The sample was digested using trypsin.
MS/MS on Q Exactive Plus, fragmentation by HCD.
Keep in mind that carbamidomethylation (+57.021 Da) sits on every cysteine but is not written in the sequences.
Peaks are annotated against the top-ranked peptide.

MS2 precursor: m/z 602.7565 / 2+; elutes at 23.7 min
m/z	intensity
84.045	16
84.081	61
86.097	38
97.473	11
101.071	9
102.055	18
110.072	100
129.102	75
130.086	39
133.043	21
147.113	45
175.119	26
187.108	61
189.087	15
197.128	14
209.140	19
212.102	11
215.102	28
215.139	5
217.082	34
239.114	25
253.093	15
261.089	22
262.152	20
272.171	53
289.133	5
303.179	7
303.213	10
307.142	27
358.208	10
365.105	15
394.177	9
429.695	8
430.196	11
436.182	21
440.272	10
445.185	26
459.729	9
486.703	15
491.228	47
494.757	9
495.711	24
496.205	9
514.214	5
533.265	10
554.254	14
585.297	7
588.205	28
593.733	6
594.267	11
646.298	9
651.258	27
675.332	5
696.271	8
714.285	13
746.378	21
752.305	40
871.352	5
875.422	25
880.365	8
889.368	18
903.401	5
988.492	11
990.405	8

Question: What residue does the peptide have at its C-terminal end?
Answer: Lysine (K)

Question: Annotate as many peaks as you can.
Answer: y1 +K 147.11 | y2 +C 307.14 | y3 +S 394.18 | y4 +P 491.23 | y5 +C 651.26 | y6 +T 752.31 | y7 +H 889.37 | y7 2+ 445.19 | y8 +T 990.41 | y8 2+ 495.71 | b2 +DV 215.10 | b5 +THT 554.25 | b6 +C 714.29 | y1-H2O 129.10 | y1-NH3 130.09 | y2-H2O 289.13 | y7-H2O 871.35 | y7-H2O 2+ 436.18 | y8-H2O 2+ 486.70 | b6-H2O 696.27 | b8-H2O 880.37 | a2 187.11 | internal TH 239.11 | Imm-K-NH3 84.08 | Imm-H 110.07 | Imm-C(cam) 133.04

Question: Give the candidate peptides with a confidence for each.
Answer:
  DVTHTCPSCK (99%)